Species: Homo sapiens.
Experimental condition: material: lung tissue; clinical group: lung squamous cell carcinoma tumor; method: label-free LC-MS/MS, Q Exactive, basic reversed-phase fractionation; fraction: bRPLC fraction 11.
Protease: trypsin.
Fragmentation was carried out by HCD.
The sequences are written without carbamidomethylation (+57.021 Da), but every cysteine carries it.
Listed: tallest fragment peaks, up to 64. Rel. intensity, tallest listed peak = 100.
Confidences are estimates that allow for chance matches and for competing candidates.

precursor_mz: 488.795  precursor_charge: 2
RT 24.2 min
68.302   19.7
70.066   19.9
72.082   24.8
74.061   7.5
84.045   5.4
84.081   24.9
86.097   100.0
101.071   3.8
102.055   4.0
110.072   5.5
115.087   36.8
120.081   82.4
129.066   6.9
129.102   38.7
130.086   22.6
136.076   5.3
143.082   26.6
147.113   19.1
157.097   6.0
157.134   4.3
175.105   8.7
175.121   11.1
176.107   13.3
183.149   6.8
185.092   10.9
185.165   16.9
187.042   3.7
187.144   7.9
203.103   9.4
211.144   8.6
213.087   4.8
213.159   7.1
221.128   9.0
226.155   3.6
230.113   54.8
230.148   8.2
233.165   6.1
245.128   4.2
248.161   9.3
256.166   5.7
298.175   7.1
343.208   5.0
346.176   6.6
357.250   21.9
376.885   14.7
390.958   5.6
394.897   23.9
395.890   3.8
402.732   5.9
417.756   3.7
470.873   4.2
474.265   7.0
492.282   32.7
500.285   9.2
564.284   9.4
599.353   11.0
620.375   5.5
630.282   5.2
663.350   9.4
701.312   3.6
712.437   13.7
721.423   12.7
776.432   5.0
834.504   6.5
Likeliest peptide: (carb)-VITKPFTK
Conf.: confident
Modified residues: carbamylation on the N-terminus | Calculated mass: 975.5753 Da | Intensity explained: 56% | Backbone bonds with an ion: 6 of 7 | Residues whose order the peaks leave open: P5-F6
Peak assignments:
147.113: y1+
248.161: y2+
492.282: y4+
620.375: y5+
721.423: y6+
834.504: y7+
417.756: y7++
143.082: b1+
256.166: b2+
129.102: y1-H2O+
130.086: y1-NH3+
230.148: y2-H2O+
474.265: y4-H2O+
115.087: a1+
226.155: KP internal
245.128: PF internal
346.176: PFT internal
70.066: Imm-P
72.082: Imm-V
74.061: Imm-T
84.081: Imm-K-NH3
86.097: Imm-L/I
120.081: Imm-F